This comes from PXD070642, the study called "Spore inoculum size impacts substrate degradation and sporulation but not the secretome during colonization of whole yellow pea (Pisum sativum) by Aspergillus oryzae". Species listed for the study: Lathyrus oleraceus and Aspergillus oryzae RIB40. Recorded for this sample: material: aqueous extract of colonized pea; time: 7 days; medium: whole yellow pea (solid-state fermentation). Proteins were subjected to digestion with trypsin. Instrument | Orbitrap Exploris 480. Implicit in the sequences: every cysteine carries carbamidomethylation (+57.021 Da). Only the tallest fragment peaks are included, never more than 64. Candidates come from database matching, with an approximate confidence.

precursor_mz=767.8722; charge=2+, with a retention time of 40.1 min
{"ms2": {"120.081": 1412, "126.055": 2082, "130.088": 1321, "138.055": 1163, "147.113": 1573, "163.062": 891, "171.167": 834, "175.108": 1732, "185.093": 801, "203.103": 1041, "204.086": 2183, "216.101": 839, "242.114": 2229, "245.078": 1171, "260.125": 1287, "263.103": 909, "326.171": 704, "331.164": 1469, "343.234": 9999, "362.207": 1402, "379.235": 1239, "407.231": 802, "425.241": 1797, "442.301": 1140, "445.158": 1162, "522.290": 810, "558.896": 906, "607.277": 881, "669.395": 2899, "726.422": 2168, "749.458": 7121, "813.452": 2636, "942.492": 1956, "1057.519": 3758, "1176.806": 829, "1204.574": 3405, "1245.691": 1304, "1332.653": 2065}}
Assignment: TTGAFDESGPPLSQK
Probability: 99%
Modified residues: none
Calculated monoisotopic mass: 1533.7311 Da
Mass error: -0.8 ppm
Matched intensity: 50%
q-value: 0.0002
Protein: DNA, SC009 (AO090009000471, Q2UU40)
Organism: Aspergillus oryzae
Neutral mass: 1533.730 Da
Residues the ladder does not order: P10-L12, S13-Q14
Peak labels:
120.081 immonium F
130.088 y1-NH3
147.113 y1
175.108 a2
185.093 b2-H2O
203.103 b2
242.114 b3-H2O
245.078 internal DE
260.125 b3
263.103 internal FD
331.164 b4
362.207 y3
407.231 y8^2
669.395 y6
726.422 y7
813.452 y8
942.492 y9
1057.519 y10
1204.574 y11
1332.653 y13